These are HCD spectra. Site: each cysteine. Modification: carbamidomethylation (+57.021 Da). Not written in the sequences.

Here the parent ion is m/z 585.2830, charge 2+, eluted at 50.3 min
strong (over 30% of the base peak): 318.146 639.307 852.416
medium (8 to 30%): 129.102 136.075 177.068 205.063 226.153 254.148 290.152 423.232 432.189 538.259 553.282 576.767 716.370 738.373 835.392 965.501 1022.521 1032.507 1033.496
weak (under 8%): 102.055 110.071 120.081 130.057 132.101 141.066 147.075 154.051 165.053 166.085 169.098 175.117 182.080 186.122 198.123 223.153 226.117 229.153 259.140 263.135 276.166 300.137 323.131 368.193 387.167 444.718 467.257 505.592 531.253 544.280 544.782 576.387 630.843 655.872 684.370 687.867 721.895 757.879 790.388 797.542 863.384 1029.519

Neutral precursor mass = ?
1168.551 Da, calculated as (m/z − 1.00728) × 2.

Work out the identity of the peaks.
120.081 (immonium F) | 141.066 (b2-CH4SO) | 175.117 (y1) | 177.068 (a2) | 205.063 (b2) | 254.148 (b3-CH4SO) | 259.140 (y2-NH3) | 276.166 (y2) | 290.152 (a3) | 300.137 (b3-H2O) | 318.146 (b3) | 368.193 (b4-CH4SO) | 423.232 (y3) | 432.189 (b4) | 467.257 (b5-CH4SO) | 531.253 (b5) | 538.259 (y4) | 553.282 (parent-CH4SO^2) | 576.767 (parent-NH3^2) | 639.307 (y5) | 738.373 (y6) | 835.392 (y7-NH3) | 852.416 (y7) | 965.501 (y8) | 1022.521 (y9)

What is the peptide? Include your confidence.
#1 M(ox)GINVTDFTR (confidence 99%)